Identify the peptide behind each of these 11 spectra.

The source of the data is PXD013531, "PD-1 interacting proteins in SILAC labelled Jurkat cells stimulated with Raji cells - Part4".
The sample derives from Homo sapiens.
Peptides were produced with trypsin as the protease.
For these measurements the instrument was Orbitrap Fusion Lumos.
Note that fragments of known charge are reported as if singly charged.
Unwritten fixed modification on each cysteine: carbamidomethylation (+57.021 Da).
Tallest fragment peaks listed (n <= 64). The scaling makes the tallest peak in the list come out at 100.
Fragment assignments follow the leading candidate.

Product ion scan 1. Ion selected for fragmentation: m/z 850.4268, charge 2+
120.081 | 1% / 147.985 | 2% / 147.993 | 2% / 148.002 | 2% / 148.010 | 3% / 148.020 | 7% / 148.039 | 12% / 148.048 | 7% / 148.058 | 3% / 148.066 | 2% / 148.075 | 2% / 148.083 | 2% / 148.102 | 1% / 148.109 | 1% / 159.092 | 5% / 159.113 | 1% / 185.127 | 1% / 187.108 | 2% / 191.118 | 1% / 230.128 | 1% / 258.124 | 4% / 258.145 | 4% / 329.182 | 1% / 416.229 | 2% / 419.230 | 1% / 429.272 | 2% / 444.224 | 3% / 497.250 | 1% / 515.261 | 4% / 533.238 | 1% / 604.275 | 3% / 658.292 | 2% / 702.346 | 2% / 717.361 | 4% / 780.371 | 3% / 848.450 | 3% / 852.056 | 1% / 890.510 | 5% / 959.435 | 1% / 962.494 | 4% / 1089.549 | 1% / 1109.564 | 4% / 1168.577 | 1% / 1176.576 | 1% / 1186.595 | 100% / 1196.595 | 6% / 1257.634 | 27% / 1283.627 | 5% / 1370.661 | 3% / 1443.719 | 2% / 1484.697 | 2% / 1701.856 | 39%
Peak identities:
mz,ion
159.092,immonium W
258.145,b3
515.261,b5
717.361,y6
604.275,y5
444.224,b4
187.108,b2
416.229,a4
185.127,y1
497.250,b5-H2O
533.238,y4
159.113,a2
1168.577,y11-NH3
Sequence: SVAWAPSGNLLATCSR(+10.01)
How sure: strong, 90%
PTMs: a heavy SILAC label on R16; Precursor mass error: +0.2 ppm; Bonds covered: 8 of 15; Source protein: Probable cytosolic iron-sulfur protein assembly protein CIAO1 (CIAO1, O76071)

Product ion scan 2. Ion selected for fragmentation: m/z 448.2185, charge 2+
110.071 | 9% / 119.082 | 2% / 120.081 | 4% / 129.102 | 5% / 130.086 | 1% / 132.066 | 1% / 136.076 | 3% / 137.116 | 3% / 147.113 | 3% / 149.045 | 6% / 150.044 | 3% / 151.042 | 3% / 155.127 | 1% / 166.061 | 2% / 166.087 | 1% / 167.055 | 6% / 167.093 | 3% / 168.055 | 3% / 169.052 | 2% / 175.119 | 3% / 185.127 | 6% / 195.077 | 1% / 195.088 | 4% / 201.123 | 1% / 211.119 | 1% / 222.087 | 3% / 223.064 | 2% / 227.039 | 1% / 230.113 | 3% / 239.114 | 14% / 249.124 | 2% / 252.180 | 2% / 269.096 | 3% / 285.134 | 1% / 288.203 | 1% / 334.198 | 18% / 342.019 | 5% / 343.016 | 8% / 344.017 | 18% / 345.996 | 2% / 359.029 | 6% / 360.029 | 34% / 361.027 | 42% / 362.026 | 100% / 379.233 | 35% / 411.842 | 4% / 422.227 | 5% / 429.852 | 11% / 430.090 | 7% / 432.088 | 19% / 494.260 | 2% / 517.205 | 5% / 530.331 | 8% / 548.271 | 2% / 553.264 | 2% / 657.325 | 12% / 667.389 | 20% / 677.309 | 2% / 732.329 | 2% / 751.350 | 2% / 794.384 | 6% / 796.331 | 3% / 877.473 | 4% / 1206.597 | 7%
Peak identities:
mz,ion
379.233,y3
239.114,b2
657.325,y5
110.071,immonium H
794.384,y6
185.127,y1
517.205,b4
136.076,immonium Y
494.260,y4
211.119,a2
Sequence: THYDPPR(+10.01)
How sure: very strong, 99%
PTMs: a heavy SILAC label on R7; Precursor mass error: +0.1 ppm; Bonds covered: 5 of 6

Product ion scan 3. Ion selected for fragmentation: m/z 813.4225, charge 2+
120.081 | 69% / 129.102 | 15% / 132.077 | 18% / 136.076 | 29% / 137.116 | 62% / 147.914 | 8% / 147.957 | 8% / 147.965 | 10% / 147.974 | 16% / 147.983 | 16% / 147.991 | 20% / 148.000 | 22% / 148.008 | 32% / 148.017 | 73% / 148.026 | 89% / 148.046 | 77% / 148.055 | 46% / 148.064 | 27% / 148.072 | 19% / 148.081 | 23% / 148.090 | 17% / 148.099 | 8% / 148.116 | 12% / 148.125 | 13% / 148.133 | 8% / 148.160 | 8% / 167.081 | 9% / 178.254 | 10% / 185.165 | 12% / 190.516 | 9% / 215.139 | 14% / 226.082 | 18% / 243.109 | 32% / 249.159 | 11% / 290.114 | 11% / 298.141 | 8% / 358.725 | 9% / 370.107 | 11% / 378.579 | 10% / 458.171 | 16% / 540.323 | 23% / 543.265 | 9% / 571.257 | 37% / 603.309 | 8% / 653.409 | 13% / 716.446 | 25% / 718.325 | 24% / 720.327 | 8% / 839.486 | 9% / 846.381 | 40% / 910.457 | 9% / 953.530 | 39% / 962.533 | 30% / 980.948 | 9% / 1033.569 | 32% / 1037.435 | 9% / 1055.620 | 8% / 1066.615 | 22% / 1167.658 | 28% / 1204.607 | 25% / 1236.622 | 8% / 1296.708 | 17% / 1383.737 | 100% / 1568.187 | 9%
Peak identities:
mz,ion
1383.737,y12
137.116,y1-H2O
953.530,y8
243.109,b2
1167.658,y10
540.323,y5
1066.615,y9
226.082,b2-NH3
1296.708,y11
653.409,y6
839.486,y7
Sequence: NQSETLNWLSNAIK(+8.01)
How sure: very strong, 99%
PTMs: a heavy SILAC label on K14; Precursor mass error: +0.3 ppm; Bonds covered: 8 of 13; Source protein: Cytoskeleton-associated protein 5 (CKAP5, Q14008)

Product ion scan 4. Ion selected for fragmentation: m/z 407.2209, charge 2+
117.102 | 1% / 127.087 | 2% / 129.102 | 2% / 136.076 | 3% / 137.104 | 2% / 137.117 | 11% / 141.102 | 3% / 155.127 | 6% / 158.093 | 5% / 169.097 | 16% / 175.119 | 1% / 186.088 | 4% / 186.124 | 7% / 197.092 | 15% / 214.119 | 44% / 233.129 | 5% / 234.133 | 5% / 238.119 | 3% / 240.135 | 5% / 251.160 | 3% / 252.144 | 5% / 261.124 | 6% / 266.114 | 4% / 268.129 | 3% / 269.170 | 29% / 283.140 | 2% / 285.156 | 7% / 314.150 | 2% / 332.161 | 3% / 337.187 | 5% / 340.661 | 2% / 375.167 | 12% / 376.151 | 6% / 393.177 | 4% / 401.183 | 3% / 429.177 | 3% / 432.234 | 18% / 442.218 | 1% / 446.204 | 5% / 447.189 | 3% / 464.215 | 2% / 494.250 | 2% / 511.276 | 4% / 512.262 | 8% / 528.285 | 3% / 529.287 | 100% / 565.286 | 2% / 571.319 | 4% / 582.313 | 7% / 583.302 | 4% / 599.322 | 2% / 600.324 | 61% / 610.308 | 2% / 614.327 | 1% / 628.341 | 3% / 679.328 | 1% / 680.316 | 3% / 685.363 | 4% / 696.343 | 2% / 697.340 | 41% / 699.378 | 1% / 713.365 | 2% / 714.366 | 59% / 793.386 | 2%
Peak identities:
mz,ion
529.287,y4
600.324,y5
714.366,y6
214.119,b2
697.340,y6-NH3
269.170,y2
432.234,y3
169.097,internal AP
197.092,b2-NH3
375.167,internal PYN
137.117,y1-H2O
512.262,y4-NH3
285.156,b3
186.124,a2
261.124,internal PY
155.127,y1
233.129,internal PY-CO
446.204,internal NAPY
158.093,internal NA-CO
252.144,y2-NH3
186.088,internal NA
511.276,y4-H2O
583.302,y5-NH3
141.102,internal AP-CO
136.076,immonium Y
268.129,b3-NH3
251.160,y2-H2O
332.161,internal APY
283.140,internal NAP
Sequence: VNAPYNK(+8.01)
How sure: very strong, 99%
PTMs: a heavy SILAC label on K7; Precursor mass error: +0.1 ppm; Bonds covered: 6 of 6; Source protein: Programmed cell death 1 ligand 1 (CD274, Q9NZQ7)

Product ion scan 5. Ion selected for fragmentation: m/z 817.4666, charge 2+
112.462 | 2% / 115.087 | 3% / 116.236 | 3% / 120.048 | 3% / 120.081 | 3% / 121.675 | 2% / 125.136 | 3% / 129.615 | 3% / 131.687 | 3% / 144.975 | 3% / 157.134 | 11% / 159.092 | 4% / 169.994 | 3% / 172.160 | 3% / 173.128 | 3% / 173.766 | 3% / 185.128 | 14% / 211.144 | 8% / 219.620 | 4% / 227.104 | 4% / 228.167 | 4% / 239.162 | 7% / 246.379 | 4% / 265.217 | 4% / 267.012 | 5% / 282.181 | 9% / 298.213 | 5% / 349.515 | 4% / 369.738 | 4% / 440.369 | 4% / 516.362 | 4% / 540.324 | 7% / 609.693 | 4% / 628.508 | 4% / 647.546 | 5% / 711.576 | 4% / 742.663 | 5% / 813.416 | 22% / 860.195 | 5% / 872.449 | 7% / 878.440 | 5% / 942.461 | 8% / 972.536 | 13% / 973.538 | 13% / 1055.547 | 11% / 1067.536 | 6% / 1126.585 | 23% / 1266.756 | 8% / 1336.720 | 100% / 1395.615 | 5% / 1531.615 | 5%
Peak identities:
mz,ion
1336.720,y13
1126.585,y11
813.416,y8
185.128,b2
1055.547,y10
157.134,a2
282.181,internal PLA
942.461,y9
211.144,internal IP
540.324,y5
298.213,b3
Sequence: ALIPLALEGTDVGQTK(+8.01)
How sure: strong, 90%
PTMs: a heavy SILAC label on K16; Precursor mass error: +0.5 ppm; Bonds covered: 7 of 15; Source protein: Protein unc-45 homolog A (UNC45A, Q9H3U1)

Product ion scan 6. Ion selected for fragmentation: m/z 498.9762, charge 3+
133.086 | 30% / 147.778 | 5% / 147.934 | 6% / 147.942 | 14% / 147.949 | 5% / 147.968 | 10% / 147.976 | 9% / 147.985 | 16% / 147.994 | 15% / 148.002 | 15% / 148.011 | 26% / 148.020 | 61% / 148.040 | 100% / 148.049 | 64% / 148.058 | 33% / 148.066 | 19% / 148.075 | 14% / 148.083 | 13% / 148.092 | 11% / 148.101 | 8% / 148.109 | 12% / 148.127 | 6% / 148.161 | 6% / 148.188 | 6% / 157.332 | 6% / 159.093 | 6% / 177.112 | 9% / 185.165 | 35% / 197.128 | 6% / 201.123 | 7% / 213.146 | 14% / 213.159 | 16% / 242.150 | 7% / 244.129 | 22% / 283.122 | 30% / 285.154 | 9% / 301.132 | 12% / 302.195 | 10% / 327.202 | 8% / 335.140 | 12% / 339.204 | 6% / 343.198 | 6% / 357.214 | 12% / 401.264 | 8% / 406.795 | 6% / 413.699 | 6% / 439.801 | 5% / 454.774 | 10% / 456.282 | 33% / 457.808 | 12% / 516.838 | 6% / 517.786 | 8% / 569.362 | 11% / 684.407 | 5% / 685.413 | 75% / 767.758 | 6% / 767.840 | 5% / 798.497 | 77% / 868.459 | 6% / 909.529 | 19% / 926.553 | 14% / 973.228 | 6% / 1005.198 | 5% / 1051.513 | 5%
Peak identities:
mz,ion
798.497,y7
685.413,y6
185.165,a2
456.282,b5
244.129,internal SGV
909.529,y8-NH3
213.159,b2
926.553,y8
357.214,b4
569.362,b6
302.195,y2
285.154,internal LGN
327.202,internal NIV
401.264,y3
339.204,b4-H2O
Sequence: VISGVLQLGNIVFK(+8.01)
How sure: very strong, 99%
PTMs: a heavy SILAC label on K14; Precursor mass error: +0.4 ppm; Bonds covered: 8 of 13; Source protein: Myosin-9 (MYH9, P35579)

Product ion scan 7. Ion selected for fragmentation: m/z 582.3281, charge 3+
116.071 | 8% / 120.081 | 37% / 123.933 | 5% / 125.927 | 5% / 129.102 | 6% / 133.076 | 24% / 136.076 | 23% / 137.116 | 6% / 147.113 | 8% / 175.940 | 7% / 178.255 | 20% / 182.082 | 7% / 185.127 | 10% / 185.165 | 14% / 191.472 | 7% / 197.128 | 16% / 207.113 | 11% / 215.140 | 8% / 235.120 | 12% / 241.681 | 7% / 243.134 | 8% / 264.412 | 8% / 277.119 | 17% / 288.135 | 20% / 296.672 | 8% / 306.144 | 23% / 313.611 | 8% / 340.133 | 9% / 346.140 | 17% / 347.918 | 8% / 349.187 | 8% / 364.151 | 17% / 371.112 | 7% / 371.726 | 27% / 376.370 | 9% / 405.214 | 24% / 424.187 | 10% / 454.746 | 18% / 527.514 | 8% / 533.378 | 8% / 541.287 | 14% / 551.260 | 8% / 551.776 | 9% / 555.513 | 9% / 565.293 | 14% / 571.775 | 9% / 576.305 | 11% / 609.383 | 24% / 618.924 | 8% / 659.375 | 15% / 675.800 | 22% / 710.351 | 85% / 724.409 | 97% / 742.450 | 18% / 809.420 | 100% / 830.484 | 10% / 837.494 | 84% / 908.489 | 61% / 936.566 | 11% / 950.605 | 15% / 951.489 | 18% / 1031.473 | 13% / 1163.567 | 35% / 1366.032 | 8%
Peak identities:
mz,ion
809.420,b7
724.409,y7
710.351,b6
837.494,y8
908.489,b8
120.081,immonium F
405.214,b7^2+
609.383,y6
454.746,b8^2+
936.566,y9
137.116,y1-H2O
Sequence: SR(+10.01)PPFDVVIDGLNVAK(+8.01)
How sure: strong, 90%
PTMs: a heavy SILAC label on R2 and a heavy SILAC label on K16; Precursor mass error: -0.8 ppm; Bonds covered: 5 of 15; Source protein: Mitochondrial ribonuclease P catalytic subunit (PRORP, O15091)

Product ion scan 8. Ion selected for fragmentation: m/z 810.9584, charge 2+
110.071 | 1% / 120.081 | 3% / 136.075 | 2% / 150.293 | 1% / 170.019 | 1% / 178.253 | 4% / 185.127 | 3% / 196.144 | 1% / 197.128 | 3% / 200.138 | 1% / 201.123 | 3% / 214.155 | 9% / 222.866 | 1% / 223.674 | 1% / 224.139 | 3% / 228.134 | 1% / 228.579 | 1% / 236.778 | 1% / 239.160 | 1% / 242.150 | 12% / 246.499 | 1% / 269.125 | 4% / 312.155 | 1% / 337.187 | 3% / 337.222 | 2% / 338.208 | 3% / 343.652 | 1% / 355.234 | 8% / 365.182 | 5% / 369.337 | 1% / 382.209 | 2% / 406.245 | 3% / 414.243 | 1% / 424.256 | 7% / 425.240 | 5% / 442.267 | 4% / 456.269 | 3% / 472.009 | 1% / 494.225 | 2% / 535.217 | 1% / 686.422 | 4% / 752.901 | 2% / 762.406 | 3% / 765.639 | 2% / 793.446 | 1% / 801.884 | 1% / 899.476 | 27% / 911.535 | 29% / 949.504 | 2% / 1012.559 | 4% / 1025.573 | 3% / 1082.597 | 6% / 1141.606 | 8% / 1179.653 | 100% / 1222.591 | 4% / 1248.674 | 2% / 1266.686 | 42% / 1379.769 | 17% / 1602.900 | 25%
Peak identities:
mz,ion
1179.653,y11
1266.686,y12
911.535,y8
1379.769,y13
242.150,b2
214.155,a2
355.234,b3
424.256,b4-H2O
1082.597,y10
425.240,b4-NH3
686.422,y6
442.267,b4
269.125,internal PGN
224.139,b2-H2O
201.123,internal LS
338.208,b3-NH3
456.269,y8^2+
1025.573,y9
185.127,y1
120.081,immonium F
337.222,b3-H2O
1248.674,y12-H2O
Sequence: QLLSPGNPQGAFLIR(+10.01)
How sure: very strong, 99%
PTMs: a heavy SILAC label on R15; Precursor mass error: -0.0 ppm; Bonds covered: 8 of 14; Source protein: Tyrosine-protein kinase Fgr (FGR, P09769)

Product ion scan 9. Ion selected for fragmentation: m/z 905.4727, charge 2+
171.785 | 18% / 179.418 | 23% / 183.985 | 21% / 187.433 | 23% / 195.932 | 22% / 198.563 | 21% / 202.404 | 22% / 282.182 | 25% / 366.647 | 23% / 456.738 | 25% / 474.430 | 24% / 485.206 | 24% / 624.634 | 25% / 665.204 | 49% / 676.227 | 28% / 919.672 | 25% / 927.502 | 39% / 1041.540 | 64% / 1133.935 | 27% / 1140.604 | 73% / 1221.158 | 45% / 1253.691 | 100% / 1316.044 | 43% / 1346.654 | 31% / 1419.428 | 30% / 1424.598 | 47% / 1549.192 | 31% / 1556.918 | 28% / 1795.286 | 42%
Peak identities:
mz,ion
1253.691,y10
1140.604,y9
1041.540,y8
927.502,y7
Sequence: VNDDIIVNWVNETLR(+10.01)
How sure: strong, 85%
PTMs: a heavy SILAC label on R15; Precursor mass error: +0.7 ppm; Bonds covered: 4 of 14; Source protein: Plastin-2 (LCP1, P13796)

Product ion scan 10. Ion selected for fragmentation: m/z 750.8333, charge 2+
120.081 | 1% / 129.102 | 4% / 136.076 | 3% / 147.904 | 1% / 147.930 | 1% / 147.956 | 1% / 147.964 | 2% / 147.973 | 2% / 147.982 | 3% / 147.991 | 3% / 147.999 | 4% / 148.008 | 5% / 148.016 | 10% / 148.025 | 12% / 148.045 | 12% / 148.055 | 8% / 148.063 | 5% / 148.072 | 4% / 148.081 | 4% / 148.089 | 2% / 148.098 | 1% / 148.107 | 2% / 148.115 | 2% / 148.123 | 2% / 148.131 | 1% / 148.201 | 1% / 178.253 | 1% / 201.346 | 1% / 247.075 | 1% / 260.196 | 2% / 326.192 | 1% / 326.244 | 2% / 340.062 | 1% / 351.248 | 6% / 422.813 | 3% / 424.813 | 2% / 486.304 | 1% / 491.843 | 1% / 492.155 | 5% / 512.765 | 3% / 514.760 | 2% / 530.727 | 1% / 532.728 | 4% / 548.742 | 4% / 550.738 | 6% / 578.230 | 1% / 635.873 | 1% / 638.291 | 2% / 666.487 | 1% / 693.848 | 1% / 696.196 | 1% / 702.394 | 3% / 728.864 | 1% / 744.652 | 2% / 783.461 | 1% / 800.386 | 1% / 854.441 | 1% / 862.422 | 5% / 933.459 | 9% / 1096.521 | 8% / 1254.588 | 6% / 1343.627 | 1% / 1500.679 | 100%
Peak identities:
mz,ion
933.459,y8
1096.521,y9
1254.588,y11
351.248,y3
862.422,y7
136.076,immonium Y
702.394,y6
247.075,b2
Sequence: MDGTYACSYTPVK(+8.01)
How sure: strong, 90%
PTMs: a heavy SILAC label on K13; Precursor mass error: +0.3 ppm; Bonds covered: 6 of 12; Source protein: Filamin-B (FLNB, O75369)

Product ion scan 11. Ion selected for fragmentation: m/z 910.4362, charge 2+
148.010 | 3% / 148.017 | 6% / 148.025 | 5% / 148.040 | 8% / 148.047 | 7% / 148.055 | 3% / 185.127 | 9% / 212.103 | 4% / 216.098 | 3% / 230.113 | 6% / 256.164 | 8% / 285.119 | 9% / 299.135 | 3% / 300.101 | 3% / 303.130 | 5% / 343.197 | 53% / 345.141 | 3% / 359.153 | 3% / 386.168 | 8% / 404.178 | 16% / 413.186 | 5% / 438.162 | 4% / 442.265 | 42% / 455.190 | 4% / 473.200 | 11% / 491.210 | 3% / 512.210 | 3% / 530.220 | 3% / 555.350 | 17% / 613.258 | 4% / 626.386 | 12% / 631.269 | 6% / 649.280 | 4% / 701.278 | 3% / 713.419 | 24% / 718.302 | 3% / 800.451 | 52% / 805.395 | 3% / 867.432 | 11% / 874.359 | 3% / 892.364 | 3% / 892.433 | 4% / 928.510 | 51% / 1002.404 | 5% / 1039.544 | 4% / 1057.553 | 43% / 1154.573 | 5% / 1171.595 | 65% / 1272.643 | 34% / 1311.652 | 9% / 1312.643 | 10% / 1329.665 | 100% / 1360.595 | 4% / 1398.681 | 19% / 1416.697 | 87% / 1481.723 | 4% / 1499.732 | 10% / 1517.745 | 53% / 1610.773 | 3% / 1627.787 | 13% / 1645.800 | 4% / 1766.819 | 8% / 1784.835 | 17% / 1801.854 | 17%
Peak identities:
mz,ion
1329.665,y13
1416.697,y14
1171.595,y11
343.197,y3
1517.745,y15
800.451,y8
928.510,y9
1057.553,y10
442.265,y4
1272.643,y12
713.419,y7
1398.681,y14-H2O
555.350,y5
404.178,b4
1627.787,y16-H2O
626.386,y6
473.200,b5-H2O
1499.732,y15-H2O
1312.643,y13-NH3
285.119,b3-H2O
185.127,y1
1311.652,y13-H2O
256.164,y2
386.168,b4-H2O
631.269,b7-H2O
230.113,internal QT
303.130,b3
1002.404,b10-H2O
1154.573,y11-NH3
1360.595,b14-H2O
649.280,b7
212.103,internal QT-H2O
1645.800,y16
1039.544,y10-H2O
874.359,b9-H2O
530.220,b6-H2O
491.210,b5
216.098,internal SQ
345.141,internal TNE
892.364,b9
Sequence: SSQTSGTNEQSSAIVSAR(+10.01)
How sure: very strong, 99%
PTMs: a heavy SILAC label on R18; Precursor mass error: -0.3 ppm; Bonds covered: 16 of 17; Source protein: General vesicular transport factor p115 (USO1, O60763)